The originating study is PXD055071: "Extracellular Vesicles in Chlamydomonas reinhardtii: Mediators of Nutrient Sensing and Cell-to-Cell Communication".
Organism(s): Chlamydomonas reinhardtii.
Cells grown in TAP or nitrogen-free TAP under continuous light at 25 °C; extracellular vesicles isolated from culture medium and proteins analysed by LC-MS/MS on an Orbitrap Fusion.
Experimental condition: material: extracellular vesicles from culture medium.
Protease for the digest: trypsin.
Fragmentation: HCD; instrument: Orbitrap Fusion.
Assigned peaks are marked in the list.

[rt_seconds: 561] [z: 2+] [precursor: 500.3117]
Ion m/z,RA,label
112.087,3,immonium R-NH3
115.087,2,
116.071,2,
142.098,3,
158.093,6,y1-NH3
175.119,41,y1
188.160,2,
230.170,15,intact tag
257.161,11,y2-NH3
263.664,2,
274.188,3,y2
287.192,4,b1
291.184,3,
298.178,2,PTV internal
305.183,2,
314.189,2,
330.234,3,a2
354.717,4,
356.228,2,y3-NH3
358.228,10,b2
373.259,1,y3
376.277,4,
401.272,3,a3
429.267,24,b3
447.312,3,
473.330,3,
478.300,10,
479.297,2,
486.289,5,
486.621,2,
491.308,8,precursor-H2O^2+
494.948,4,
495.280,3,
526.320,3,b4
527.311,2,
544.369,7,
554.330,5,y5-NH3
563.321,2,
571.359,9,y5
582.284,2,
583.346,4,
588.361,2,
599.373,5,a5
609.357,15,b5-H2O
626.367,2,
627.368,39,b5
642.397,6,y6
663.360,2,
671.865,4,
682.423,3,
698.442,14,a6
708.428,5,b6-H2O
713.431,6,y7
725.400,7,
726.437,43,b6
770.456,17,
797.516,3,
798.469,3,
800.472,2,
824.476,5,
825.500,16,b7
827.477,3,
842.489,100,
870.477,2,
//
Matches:
1. [TMT6plex]-GAAPTVVR: 0.99
Mods: a TMT 6/10/11-plex tag on the N-terminus | Calculated monoisotopic mass: 998.6076 Da | Matched intensity: 57% | Bonds covered: 7 of 7 | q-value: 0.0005 | Protein: Mitochondrial substrate carrier protein (CHLRE_16g672650v5, A0A2K3CVN0) | Species: Chlamydomonas reinhardtii | Order not shown by the fragments: none